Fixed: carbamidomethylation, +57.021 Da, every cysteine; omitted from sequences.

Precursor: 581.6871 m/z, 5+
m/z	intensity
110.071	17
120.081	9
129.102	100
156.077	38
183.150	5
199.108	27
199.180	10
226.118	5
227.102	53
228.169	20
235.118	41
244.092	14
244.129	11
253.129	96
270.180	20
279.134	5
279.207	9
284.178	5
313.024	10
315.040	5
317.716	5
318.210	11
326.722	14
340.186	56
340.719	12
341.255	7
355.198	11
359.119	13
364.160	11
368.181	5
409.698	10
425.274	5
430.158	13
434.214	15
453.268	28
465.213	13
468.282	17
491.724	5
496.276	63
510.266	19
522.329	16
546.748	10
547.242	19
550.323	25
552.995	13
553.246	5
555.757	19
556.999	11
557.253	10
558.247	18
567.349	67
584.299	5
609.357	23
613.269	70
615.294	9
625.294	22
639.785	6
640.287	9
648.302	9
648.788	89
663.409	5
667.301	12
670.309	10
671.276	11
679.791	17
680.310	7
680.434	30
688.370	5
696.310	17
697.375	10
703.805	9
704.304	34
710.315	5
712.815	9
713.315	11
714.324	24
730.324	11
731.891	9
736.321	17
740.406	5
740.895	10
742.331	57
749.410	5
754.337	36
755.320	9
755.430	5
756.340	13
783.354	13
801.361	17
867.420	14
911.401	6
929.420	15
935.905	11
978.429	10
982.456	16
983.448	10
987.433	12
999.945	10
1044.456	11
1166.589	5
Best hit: VKPELLPEKEETSQADQDIQ(deam)DKEPH
Confidence in the match: secure
Molecular formula: C124H198N32O48
Theoretical neutral mass: 2903.4036 Da
Intensity explained: 63%
Bond coverage: 17 of 24
Source protein: Ephexin-1 (NGEF, Q8N5V2)
Organism: Homo sapiens
Fragment annotation: y1+ 156.077, y2+ 253.129, y4+ 510.266, y5+ 625.294, y6+ 754.337, y7+ 867.420, y7++ 434.214, y8+ 982.456, y8++ 491.724, y9++ 555.757, y10++ 613.269, y11++ 648.788, y12++ 712.815, y13++ 756.340, y16++ 935.905, y17++ 999.945, y19+++ 742.331, b2+ 228.169, b5+ 567.349, b5++ 284.178, b6+ 680.434, b6++ 340.719, b12++ 697.375, b13++ 740.895, y2-H2O+ 235.118, y3-H2O+ 364.160, y6-H2O+ 736.321, y9-H2O++ 546.748, y9-NH3++ 547.242, y11-H2O++ 639.785, y12-H2O++ 703.805, y12-NH3++ 704.304, b5-NH3+ 550.323, b6-NH3+ 663.409, b12-H2O++ 688.370, b13-H2O++ 731.891, int PE-CO 199.108, int PE 227.102, int DQ 244.092, int DK 244.129, int PEL 340.186, int KPE 355.198, int DQD 359.119, int ADQD 430.158, int PELL 453.268, int KPEL 468.282, imm(H) 110.071, y11-H2O++ iso1 640.287, y12++ iso1 713.315

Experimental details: Biological source: Homo sapiens. Fragmentation used: HCD.